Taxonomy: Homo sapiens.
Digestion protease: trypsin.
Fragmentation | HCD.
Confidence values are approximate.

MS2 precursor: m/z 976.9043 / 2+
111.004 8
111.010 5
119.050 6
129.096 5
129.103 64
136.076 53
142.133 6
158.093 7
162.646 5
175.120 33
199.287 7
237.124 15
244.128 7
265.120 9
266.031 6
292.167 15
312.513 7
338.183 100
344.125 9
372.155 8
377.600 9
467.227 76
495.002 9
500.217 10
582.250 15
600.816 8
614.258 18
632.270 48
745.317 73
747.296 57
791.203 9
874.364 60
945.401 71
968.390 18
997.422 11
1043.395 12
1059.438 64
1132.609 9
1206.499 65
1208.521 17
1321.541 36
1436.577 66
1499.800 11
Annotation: 136.076 Y immonium; 158.093 y1-NH3; 175.120 y1; 244.128 int. KD; 292.167 int. YK; 338.183 y2; 467.227 y3; 500.217 b4-NH3; 582.250 y4; 614.258 b5-H2O; 632.270 b5; 745.317 y5; 747.296 b6; 874.364 y6; 945.401 y7; 968.390 p-NH3²⁺; 1059.438 y8; 1206.499 y9; 1321.541 y10; 1436.577 y11
First choice: [Gln->pyro-Glu]-QNYKDDFNAEYDEYR (almost certain, 99%)
PTMs: cyclisation to pyroglutamate on the N-terminus; Precursor error: +4.1 ppm; Matched intensity: 78%; Bond coverage: 11 of 14; Species: Homo sapiens; Observed mass: 1951.794 Da; Order not shown by the fragments: Q1-K4